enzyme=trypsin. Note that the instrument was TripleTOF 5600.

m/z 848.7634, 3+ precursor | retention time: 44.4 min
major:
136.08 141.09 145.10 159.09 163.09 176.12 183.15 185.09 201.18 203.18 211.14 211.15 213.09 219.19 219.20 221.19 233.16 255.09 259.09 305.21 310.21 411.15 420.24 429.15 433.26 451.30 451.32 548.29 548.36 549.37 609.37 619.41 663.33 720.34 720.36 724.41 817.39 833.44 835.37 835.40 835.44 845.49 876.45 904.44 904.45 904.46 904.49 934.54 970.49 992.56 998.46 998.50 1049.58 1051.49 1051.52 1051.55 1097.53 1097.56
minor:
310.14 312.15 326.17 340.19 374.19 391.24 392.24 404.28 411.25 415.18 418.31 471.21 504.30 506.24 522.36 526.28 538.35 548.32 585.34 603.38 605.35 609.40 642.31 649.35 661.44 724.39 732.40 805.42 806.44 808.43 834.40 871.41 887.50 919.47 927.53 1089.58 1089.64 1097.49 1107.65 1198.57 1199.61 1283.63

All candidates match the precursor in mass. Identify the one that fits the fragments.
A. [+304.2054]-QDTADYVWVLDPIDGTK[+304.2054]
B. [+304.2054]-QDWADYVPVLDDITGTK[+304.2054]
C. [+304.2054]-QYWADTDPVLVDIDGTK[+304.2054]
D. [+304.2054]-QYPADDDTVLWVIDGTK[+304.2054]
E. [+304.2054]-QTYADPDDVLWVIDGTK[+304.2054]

Pick A, [+304.2054]-QDTADYVWVLDPIDGTK[+304.2054].

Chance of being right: 99%
Ions assigned: 136.08 (imm. Y), 159.09 (imm. W), 305.21 (intact tag), 326.17 (LDP internal), 433.26 (b1), 451.32 (y1), 548.29 (b2), 609.40 (y3), 649.35 (b3), 720.36 (b4), 724.41 (y4), 817.39 (b5-18), 835.40 (b5), 904.46 (y13-17^2+), 934.54 (y6), 998.46 (b6), 1049.58 (y7), 1097.53 (b7), 1283.63 (b8)